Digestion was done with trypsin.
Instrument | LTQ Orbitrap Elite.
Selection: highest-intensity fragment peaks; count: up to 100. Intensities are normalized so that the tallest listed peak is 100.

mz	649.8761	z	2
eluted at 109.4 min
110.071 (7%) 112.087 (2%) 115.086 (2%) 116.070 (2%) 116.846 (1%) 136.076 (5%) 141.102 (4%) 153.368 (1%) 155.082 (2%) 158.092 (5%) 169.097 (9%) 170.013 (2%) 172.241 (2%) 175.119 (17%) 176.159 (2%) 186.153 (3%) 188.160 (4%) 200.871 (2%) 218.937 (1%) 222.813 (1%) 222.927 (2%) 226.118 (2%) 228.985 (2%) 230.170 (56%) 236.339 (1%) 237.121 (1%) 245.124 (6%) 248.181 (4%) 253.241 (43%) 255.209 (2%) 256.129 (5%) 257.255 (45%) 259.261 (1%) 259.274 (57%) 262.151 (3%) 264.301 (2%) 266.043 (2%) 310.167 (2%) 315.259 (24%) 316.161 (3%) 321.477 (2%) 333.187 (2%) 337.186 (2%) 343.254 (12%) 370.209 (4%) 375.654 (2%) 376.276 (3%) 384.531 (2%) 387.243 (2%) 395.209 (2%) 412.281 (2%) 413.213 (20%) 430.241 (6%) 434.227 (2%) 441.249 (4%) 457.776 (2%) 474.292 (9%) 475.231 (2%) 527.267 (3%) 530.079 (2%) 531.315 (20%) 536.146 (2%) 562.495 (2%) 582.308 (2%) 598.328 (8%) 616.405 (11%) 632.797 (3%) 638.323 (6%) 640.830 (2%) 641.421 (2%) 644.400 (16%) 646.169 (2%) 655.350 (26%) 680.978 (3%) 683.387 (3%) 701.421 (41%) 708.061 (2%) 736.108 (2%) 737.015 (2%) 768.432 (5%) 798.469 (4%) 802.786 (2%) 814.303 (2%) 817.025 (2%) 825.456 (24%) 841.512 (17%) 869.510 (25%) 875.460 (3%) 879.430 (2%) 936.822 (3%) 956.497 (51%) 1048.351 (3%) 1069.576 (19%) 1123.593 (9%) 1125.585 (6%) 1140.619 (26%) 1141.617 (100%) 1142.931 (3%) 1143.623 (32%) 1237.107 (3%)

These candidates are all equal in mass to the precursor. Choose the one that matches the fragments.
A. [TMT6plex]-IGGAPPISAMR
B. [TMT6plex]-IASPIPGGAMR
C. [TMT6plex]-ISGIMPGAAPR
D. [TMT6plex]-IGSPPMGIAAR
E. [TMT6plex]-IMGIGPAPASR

Selected: E, [TMT6plex]-IMGIGPAPASR. Looking at matched b and y ions, we get 3 for A, 3 for B, 3 for C, 3 for D and 16 for E.

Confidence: secure, 99%
Peak identities:
112.087 R-NH3 immonium
158.092 y1-NH3
175.119 y1
226.118 int GPA
230.170 tag ion
245.124 y2-NH3
256.129 int PAS
262.151 y2
315.259 a1
316.161 y3-NH3
333.187 y3
337.186 int PAPA
343.254 b1
413.213 y4-NH3
430.241 y4
474.292 b2
531.315 b3
598.328 y6
616.405 a4
638.323 y7-NH3
644.400 b4
655.350 y7
701.421 b5
768.432 y8
798.469 b6
825.456 y9
841.512 a7
869.510 b7
956.497 y10